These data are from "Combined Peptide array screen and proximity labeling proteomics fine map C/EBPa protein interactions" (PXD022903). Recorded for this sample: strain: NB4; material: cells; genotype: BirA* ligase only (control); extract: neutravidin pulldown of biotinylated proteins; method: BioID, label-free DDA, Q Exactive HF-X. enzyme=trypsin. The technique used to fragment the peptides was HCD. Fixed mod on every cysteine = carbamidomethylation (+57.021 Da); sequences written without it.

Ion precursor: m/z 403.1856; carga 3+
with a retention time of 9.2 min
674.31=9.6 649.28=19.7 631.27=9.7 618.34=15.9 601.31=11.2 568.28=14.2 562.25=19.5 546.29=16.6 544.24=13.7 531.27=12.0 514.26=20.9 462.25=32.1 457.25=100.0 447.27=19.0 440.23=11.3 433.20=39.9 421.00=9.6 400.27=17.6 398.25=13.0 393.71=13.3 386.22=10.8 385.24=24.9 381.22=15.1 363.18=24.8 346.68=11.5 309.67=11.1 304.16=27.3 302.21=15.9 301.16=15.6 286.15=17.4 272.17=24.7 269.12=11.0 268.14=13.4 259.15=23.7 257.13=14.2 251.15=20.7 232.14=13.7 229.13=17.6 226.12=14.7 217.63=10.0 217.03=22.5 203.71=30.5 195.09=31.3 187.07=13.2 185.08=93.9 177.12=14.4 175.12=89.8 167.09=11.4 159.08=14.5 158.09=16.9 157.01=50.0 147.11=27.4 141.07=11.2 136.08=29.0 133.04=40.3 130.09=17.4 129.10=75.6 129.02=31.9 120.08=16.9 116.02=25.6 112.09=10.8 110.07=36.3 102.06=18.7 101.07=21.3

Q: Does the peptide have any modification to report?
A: No modifications to list.

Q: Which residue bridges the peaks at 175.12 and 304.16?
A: The residue mass of glutamate (E) is 129.04, which matches the gap of 129.04.

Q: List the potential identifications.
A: ERICSEEER
Probability correct: 0.99

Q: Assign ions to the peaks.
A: 102.06 = a_1, 112.09 = imm. R-NH3, 133.04 = imm. C(cam), 158.09 = y_1-NH3, 175.12 = y_1, 268.14 = b_2-H2O, 269.12 = b_2-NH3, 286.15 = b_2, 304.16 = y_2, 381.22 = b_3-H2O, 433.20 = y_3, 544.24 = y_4-H2O, 562.25 = y_4, 631.27 = y_5-H2O, 649.28 = y_5